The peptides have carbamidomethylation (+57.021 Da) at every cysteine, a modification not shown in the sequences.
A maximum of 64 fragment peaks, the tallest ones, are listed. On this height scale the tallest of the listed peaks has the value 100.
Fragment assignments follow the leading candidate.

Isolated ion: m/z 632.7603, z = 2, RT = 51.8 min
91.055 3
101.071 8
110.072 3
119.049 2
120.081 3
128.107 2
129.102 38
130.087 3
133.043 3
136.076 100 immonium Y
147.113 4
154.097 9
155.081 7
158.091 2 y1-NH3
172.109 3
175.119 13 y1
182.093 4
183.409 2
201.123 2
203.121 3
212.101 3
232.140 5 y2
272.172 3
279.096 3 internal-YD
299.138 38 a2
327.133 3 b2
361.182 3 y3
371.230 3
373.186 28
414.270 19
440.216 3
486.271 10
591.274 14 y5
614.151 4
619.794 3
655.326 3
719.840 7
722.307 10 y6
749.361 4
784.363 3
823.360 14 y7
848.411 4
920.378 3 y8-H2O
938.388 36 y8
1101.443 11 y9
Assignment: YYDTMTEEGR
Reliability: very high
Mass error: -1.4 ppm | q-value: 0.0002 | Taxon: Mus musculus | Neutral mass: 1263.506 Da | Order not shown by the fragments: T6-E7

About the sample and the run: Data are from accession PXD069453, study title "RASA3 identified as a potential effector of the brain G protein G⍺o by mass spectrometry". The sample analysed here came from Mus musculus. Recorded for this sample: material: whole brain lysate immunoprecipitate; treatment: anti-Gαo IP, GTPγS; dose: 100 µM nucleotide; extract: gel plug in-gel tryptic digest. Proteolysis was carried out with trypsin. The mass spectrometer was Q Exactive Plus.